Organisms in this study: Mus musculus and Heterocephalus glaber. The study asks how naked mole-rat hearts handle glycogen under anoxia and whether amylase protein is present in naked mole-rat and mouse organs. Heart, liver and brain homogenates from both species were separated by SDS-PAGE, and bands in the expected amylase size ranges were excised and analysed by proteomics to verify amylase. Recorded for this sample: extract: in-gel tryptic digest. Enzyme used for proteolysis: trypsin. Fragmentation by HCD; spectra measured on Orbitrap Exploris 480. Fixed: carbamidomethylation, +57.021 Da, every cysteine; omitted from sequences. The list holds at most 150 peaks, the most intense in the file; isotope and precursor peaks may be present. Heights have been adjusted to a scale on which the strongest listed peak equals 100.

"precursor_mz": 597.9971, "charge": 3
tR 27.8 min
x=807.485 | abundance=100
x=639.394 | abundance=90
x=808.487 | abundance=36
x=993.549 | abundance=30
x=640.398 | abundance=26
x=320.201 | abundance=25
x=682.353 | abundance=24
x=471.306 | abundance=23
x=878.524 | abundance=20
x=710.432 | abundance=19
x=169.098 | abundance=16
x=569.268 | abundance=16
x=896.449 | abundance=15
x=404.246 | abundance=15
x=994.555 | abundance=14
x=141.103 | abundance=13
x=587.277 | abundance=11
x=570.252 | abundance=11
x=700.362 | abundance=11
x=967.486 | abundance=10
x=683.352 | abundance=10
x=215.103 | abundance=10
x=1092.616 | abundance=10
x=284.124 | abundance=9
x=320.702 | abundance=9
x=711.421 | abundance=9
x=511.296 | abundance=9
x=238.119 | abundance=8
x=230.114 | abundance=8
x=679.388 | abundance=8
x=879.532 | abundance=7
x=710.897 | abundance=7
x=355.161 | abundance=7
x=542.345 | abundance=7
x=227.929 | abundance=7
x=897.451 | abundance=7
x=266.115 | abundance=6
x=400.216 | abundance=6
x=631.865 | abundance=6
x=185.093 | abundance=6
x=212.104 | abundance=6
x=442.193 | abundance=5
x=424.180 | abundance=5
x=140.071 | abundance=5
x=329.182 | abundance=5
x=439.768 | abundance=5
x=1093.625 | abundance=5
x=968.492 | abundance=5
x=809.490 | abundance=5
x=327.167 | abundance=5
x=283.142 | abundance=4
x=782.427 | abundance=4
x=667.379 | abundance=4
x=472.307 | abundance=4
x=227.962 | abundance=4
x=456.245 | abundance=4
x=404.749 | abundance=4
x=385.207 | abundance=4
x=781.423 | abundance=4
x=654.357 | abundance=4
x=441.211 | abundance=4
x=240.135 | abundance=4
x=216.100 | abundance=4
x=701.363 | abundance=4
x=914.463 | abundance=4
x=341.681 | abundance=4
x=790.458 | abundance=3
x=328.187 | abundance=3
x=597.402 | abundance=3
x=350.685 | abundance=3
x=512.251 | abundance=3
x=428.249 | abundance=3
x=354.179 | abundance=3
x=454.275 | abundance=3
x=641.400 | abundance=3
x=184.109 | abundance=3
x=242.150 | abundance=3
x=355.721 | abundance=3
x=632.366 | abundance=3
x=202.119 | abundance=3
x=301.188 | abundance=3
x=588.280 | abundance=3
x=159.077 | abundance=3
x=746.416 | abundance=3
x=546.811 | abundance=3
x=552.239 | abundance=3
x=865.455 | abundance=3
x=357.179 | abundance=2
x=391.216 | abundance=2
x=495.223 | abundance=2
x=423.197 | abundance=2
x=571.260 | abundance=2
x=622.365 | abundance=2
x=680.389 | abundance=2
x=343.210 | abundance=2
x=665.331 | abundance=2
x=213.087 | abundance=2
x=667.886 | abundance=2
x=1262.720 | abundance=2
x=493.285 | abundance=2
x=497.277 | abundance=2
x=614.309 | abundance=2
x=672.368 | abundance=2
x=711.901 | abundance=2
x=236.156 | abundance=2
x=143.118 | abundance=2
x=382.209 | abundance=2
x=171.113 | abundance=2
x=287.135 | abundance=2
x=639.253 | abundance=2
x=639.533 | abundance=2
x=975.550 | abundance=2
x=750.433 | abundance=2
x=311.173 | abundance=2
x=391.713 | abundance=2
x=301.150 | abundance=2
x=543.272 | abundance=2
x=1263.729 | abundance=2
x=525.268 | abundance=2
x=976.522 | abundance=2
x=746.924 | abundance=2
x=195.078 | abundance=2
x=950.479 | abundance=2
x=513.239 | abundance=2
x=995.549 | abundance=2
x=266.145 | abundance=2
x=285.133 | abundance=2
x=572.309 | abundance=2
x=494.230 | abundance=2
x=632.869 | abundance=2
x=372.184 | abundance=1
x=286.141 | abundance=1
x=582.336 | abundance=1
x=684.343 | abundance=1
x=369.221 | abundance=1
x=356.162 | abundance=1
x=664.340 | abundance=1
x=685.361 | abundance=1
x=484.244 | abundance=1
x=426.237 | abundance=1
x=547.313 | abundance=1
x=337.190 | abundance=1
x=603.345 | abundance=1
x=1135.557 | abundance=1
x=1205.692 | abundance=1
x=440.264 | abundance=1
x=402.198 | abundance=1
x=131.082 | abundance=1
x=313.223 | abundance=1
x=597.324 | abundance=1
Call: QTAASAGLVDAPAPAPARK (confidence 0.99)
Formula: C77H130N24O25
Calculated monoisotopic mass: 1790.9639 Da
Bond coverage: 14 of 18
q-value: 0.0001
From protein: Synapsin-2 (Syn2, A0AAX6QK57)
Position in protein: 83-101
Protein's organism: Heterocephalus glaber
Observed mass: 1790.969 Da
Order not fixed by the main ion series: Q1-T2, P16-K19
Peak assignments:
131.082  internal AS-CO
141.103  internal AP-CO
143.118  internal GL-CO
159.077  internal AS
169.098  internal AP
171.113  internal GL
202.119  a2
212.104  b2-H2O
213.087  b2-NH3
215.103  internal VD
216.100  internal SAG
230.114  b2
236.156  y4²⁺
240.135  internal APA
242.150  internal AGL
283.142  b3-H2O
284.124  b3-NH3
286.141  internal VDA
287.135  internal ASAG
301.150  b3
320.201  y6²⁺
320.702  y6²⁺ M+1
328.187  internal LVD
329.182  internal SAGL
337.190  internal APAP
354.179  b4-H2O
355.161  b4-NH3
355.721  y7²⁺
356.162  b4-NH3 M+1
372.184  b4
385.207  internal GLVD
404.246  y8²⁺
404.749  y8²⁺ M+1
439.768  y9²⁺
441.211  b5-H2O
442.193  b5-NH3
454.275  y4-NH3
471.306  y4
472.307  y4 M+1
497.277  y10²⁺
512.251  b6-H2O
513.239  b6-NH3
542.345  y5
546.811  y11²⁺
547.313  y11²⁺ M+1
569.268  b7-H2O
570.252  b7-NH3
571.260  b7-NH3 M+1
587.277  b7
588.280  b7 M+1
622.365  y6-NH3
631.865  y13²⁺
632.366  y13²⁺ M+1
632.869  y13²⁺ M+2
639.394  y6
640.398  y6 M+1
641.400  y6 M+2
667.379  y14²⁺
667.886  y14²⁺ M+1
672.368  a8
682.353  b8-H2O
683.352  b8-H2O M+1
700.362  b8
701.363  b8 M+1
710.432  y7
710.897  y15²⁺
746.416  y16²⁺
746.924  y16²⁺ M+1
781.423  b9-H2O
790.458  y8-NH3
807.485  y8
808.487  y8 M+1
809.490  y8 M+2
878.524  y9
879.532  y9 M+1
896.449  b10-H2O
897.451  b10-H2O M+1
914.463  b10
967.486  b11-H2O
968.492  b11-H2O M+1
975.550  y10-H2O
976.522  y10-NH3
993.549  y10
994.555  y10 M+1
1092.616  y11
1093.625  y11 M+1
1205.692  y12
1262.720  y13
1263.729  y13 M+1